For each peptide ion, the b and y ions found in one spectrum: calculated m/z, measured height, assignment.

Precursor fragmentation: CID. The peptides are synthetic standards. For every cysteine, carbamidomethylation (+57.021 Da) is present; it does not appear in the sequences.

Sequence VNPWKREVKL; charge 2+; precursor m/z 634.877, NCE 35
528.322 → 100 [y8^2+]
569.330 → 38 [b9^2+]
1055.636 → 16 [y8]
585.343 → 13 [y9^2+]
625.346 → 10 [b5]
1009.558 → 10 [b8]
910.489 → 7 [b7]
772.504 → 6 [y6]
644.409 → 5 [y5]
260.197 → 4 [y2]
214.119 → 3 [b2]
359.265 → 3 [y3]
497.251 → 3 [b4]
505.283 → 3 [b8^2+]
958.583 → 3 [y7]
479.795 → 2 [y7^2+]
488.308 → 1 [y4]
781.447 → 1 [b6]

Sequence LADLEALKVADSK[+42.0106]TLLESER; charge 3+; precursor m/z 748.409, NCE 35
633.320 → 100 [y5]
520.236 → 88 [y4]
847.452 → 75 [y7]
927.017 → 63 [b17^2+]
1030.050 → 54 [y18^2+]
391.194 → 48 [y3]
805.954 → 48 [b15^2+]
915.994 → 45 [y16^2+]
862.496 → 43 [b16^2+]
1024.604 → 39 [b10]
726.403 → 37 [b7]
851.473 → 37 [y15^2+]
970.533 → 31 [b18^2+]
815.954 → 25 [y14^2+]
613.319 → 23 [b6]
698.888 → 22 [b13^2+]
1139.631 → 21 [b11]
854.498 → 16 [b8]
542.282 → 15 [b5]
610.312 → 14 [y10^2+]
759.412 → 14 [y13^2+]
953.567 → 14 [b9]
552.798 → 13 [y9^2+]
1219.616 → 13 [y10]
304.162 → 11 [y2]
300.155 → 10 [b3]
695.365 → 10 [y12^2+]
1017.557 → 10 [y8]
1035.054 → 10 [b19^2+]
512.805 → 9 [b10^2+]
645.830 → 8 [y11^2+]
1065.568 → 8 [y19^2+]
509.282 → 7 [y8^2+]
570.319 → 7 [b11^2+]
972.536 → 7 [y17^2+]
1104.589 → 7 [y9]
1396.768 → 6 [b13]
373.706 → 5 [y6^2+]
413.239 → 5 [b4]
1226.663 → 5 [b12]
477.287 → 4 [b9^2+]
424.230 → 2 [y7^2+]
427.753 → 2 [b8^2+]
1290.654 → 1 [y11]
1497.816 → 1 [b14]
1610.900 → 1 [b15]

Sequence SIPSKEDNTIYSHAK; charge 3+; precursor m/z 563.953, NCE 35
745.368 → 100 [y13^2+]
736.854 → 6 [b13^2+]
605.304 → 5 [y5]
201.123 → 4 [b2]
543.277 → 2 [b10^2+]
696.841 → 1 [y12^2+]
772.373 → 1 [b14^2+]

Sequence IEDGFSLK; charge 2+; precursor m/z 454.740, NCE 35
666.346 → 100 [y6]
243.134 → 30 [b2]
795.388 → 29 [y7]
649.283 → 9 [b6]
551.319 → 8 [y5]
358.161 → 4 [b3]
347.229 → 3 [y3]
398.198 → 2 [y7^2+]
762.367 → 1 [b7]

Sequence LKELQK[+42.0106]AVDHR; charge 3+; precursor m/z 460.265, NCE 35
569.304 → 100 [y9^2+]
427.205 → 32 [y3]
526.273 → 25 [y4]
312.178 → 24 [y2]
633.352 → 19 [y10^2+]
391.742 → 13 [b6^2+]
504.783 → 12 [y8^2+]
597.310 → 11 [y5]
242.186 → 9 [b2]
384.212 → 9 [y6^2+]
448.241 → 8 [y7^2+]
853.514 → 5 [b7]
371.229 → 4 [b3]
612.372 → 4 [b5]
263.640 → 3 [y4^2+]
476.795 → 3 [b8^2+]
767.416 → 3 [y6]
782.477 → 3 [b6]
156.593 → 2 [y2^2+]
175.119 → 2 [y1]
299.159 → 2 [y5^2+]
484.313 → 2 [b4]
214.106 → 1 [y3^2+]
242.660 → 1 [b4^2+]
534.308 → 1 [b9^2+]
602.838 → 1 [b10^2+]
1067.609 → 1 [b9]

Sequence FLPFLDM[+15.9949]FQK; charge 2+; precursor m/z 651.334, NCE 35
521.257 → 100 [y8^2+]
1041.507 → 12 [y8]
684.302 → 3 [y5]
261.160 → 2 [b2]
618.365 → 2 [b5]
797.386 → 2 [y6]
1155.554 → 2 [b9]
569.275 → 1 [y4]

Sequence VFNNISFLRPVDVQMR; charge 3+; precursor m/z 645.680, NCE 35
844.949 → 100 [y14^2+]
675.346 → 45 [b6]
674.364 → 38 [y11^2+]
787.927 → 15 [y13^2+]
918.483 → 11 [y15^2+]
588.314 → 9 [b5]
630.848 → 7 [y10^2+]
500.771 → 6 [y8^2+]
730.906 → 6 [y12^2+]
247.144 → 4 [b2]
546.303 → 4 [b9^2+]
557.313 → 4 [y9^2+]
533.286 → 3 [y4]
475.230 → 2 [b4]
422.721 → 1 [y7^2+]

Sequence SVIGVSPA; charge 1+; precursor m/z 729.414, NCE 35
543.314 → 100 [y6]
456.282 → 26 [b5]
430.230 → 10 [y5]
274.140 → 6 [y3]
357.213 → 6 [b4]
640.366 → 2 [b7]
373.208 → 1 [y4]

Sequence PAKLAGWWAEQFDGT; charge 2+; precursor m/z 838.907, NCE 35
750.867 → 100 [b13^2+]
724.414 → 52 [b7]
953.400 → 33 [y8]
910.493 → 30 [b8]
1110.573 → 24 [b10]
981.531 → 22 [b9]
1238.632 → 20 [b11]
779.378 → 12 [b14^2+]
481.313 → 11 [b5]
1196.501 → 10 [y10]
696.284 → 9 [y6]
767.321 → 9 [y7]
567.241 → 7 [y5]
538.335 → 5 [b6]
693.354 → 5 [b12^2+]
297.192 → 4 [b3]
410.276 → 4 [b4]
439.182 → 4 [y4]
619.819 → 4 [b11^2+]
1139.479 → 4 [y9]
1267.538 → 4 [y11]
1380.622 → 4 [y12]
1385.700 → 4 [b12]
754.862 → 2 [y13^2+]
1508.717 → 2 [y13]
790.381 → 1 [y14^2+]

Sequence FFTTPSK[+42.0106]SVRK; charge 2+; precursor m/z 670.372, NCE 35
843.505 → 100 [y7]
523.304 → 33 [y9^2+]
1045.600 → 31 [y9]
944.552 → 21 [y8]
422.256 → 18 [y7^2+]
295.144 → 13 [b2]
472.780 → 13 [y8^2+]
596.838 → 13 [y10^2+]
396.192 → 7 [b3]
489.314 → 7 [y4]
746.452 → 5 [y6]
1193.631 → 4 [b10]
303.214 → 3 [y2]
497.239 → 3 [b4]
659.420 → 3 [y5]
402.282 → 2 [y3]
1192.668 → 2 [y10]

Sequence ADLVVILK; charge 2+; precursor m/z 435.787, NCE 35
472.349 → 100 [y4]
684.502 → 96 [y6]
571.418 → 69 [y5]
187.071 → 34 [b2]
342.755 → 29 [y6^2+]
300.155 → 27 [b3]
399.224 → 24 [b4]
373.281 → 18 [y3]
498.292 → 10 [b5]
260.197 → 9 [y2]
611.376 → 8 [b6]
724.460 → 8 [b7]
400.268 → 7 [y7^2+]
799.529 → 6 [y7]
147.113 → 5 [y1]

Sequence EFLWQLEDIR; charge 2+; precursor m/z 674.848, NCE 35
773.415 → 100 [y6]
959.495 → 56 [y7]
576.282 → 30 [b4]
536.793 → 18 [y8^2+]
1072.579 → 17 [y8]
390.202 → 16 [b3]
480.251 → 16 [y7^2+]
277.118 → 13 [b2]
610.327 → 10 [y9^2+]
532.273 → 9 [y4]
645.357 → 5 [y5]
1219.647 → 4 [y9]
288.203 → 3 [y2]
323.182 → 3 [y5^2+]
387.211 → 3 [y6^2+]
403.230 → 3 [y3]
1174.578 → 3 [b9]
704.340 → 1 [b5]
817.424 → 1 [b6]

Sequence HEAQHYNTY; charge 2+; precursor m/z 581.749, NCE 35
491.212 → 100 [b8^2+]
560.235 → 70 [y4]
440.688 → 51 [b7^2+]
766.327 → 28 [b6]
896.390 → 15 [y7]
880.370 → 13 [b7]
383.667 → 11 [b6^2+]
397.172 → 11 [y3]
603.263 → 11 [b5]
697.294 → 10 [y5]
267.109 → 9 [b2]
466.204 → 9 [b4]
283.129 → 8 [y2]
513.220 → 8 [y8^2+]
182.081 → 7 [y1]
1025.432 → 6 [y8]
302.135 → 4 [b5^2+]
413.180 → 4 [y6^2+]
448.698 → 4 [y7^2+]
338.146 → 2 [b3]
349.151 → 2 [y5^2+]
981.417 → 2 [b8]
825.353 → 1 [y6]